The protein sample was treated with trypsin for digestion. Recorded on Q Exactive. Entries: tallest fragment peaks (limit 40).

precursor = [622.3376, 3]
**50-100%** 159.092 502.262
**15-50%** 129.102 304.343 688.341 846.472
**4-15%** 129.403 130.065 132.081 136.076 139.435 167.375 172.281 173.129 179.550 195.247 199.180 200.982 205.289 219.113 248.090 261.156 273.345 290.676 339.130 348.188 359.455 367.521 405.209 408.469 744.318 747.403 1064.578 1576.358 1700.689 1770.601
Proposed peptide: KFTVGDVVFALWPGSNK
Reliability: very high, 99%
Modifications: none
Elemental formula: C89H133N21O23
Monoisotopic mass: 1863.9883 Da
Precursor error: +1.4 ppm
Cleavages seen: 8 of 16
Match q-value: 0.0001
Precursor neutral mass: 1863.991 Da
Peak identities:
mz,ion
261.156,y2 +NK
348.188,y3 +S
405.209,y4 +G
502.262,y5 +P
688.341,y6 +W
747.403,b7
846.472,b8 +V
1064.578,b10 +FA
129.102,y1-H2O
219.113,internal FA
159.092,imm(W)